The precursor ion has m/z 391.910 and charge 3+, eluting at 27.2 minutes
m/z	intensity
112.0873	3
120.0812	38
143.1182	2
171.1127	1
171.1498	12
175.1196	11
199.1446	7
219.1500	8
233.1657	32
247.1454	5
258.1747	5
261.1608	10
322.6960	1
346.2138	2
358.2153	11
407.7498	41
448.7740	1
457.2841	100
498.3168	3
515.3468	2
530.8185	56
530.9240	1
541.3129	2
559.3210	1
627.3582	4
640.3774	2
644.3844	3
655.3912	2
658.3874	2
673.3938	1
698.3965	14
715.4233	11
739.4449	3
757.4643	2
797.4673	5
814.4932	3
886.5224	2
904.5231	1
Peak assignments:
175.1196 y1 +R
515.3468 y4 +ALR
258.1747 y4++
644.3844 y5 +E
322.6960 y5++
715.4233 y6 +A
358.2153 y6++
814.4932 y7 +V
407.7498 y7++
457.2841 y8++ +V
530.8185 y9++ +F
261.1608 b2 +LF
498.3168 y4-NH3
627.3582 y5-NH3
698.3965 y6-NH3
797.4673 y7-NH3
448.7740 y8-NH3++
233.1657 a2
143.1182 internal-VA-CO
171.1127 internal-VA
171.1498 internal-VV-CO
199.1446 internal-VV
219.1500 internal-FV-CO
247.1454 internal-FV
346.2138 internal-FVV
112.0873 imm. R-NH3
120.0812 imm. F
Leading candidate: LFVVAEALRR [99%]
Mods: none
Chemical formula: C54H92N16O13
Calculated monoisotopic mass: 1172.7030 Da
Explained intensity: 95%
Bonds covered: 7 of 9
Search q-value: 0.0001
Protein match: Carbamoyl phosphate synthase large chain (carB, A0A1M6BTE4)
Residues: 430-439
Neutral mass: 1172.708 Da
Stretches of unproven order: A7-R9

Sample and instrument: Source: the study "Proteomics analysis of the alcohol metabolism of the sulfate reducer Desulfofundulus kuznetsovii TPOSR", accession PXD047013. Species sampled: Desulfofundulus sp. TPOSR. Sample details: strain: TPOSR (DSM 110707); genome: GCF_011393055.1; material: cells; treatment: lactate (20 mM) as electron donor; time: mid-exponential phase. Protein cleavage by trypsin. MS/MS on Orbitrap Exploris 480, fragmentation by HCD.